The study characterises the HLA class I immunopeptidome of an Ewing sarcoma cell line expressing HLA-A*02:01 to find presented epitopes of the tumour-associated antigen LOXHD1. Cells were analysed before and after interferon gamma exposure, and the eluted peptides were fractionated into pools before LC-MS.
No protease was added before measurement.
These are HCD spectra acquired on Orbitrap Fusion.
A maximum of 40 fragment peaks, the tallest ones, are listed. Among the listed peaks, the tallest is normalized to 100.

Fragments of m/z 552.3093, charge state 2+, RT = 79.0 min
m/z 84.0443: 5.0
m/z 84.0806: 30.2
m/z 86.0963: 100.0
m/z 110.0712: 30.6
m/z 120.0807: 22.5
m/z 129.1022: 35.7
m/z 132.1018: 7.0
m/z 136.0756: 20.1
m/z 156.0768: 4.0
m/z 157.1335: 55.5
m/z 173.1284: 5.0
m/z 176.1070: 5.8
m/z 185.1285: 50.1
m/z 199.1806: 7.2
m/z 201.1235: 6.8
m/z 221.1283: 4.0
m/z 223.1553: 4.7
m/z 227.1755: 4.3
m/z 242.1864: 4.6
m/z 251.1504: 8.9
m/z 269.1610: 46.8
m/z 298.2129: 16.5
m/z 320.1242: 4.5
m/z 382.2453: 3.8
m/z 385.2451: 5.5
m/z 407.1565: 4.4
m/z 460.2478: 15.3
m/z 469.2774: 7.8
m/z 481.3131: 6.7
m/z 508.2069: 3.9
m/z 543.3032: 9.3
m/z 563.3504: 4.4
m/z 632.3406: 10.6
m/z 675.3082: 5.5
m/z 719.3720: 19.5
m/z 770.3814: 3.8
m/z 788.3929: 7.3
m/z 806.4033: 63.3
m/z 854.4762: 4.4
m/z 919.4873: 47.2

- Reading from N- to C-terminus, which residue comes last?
  L/I, that is, leucine or isoleucine.

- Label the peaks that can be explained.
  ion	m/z
y1	132.1018
y2	269.1610
y3	382.2453
y4	469.2774
y5	632.3406
y6	719.3720
y7	806.4033
y8	919.4873
y8++	460.2478
b2	185.1285
b3	298.2129
b4	385.2451
y2-H2O	251.1504
y7-H2O	788.3929
a2	157.1335
p-H2O++	543.3032
internal LS-CO	173.1284
internal LL-CO	199.1806
internal LS	201.1235
internal LL	227.1755
imm. L/I	86.0963
imm. H	110.0712
imm. Y	136.0756

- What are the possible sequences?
  ALLSSYSIHL (confidence 0.99)

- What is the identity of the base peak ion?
  Identity of m/z 86.0963: imm. L/I - the immonium ion of leucine or isoleucine.

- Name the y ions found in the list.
  y1, y2, y3, y4, y5, y6, y7 and y8.

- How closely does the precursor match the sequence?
  We calculate m/z 552.3084, so the error is +1.6 ppm.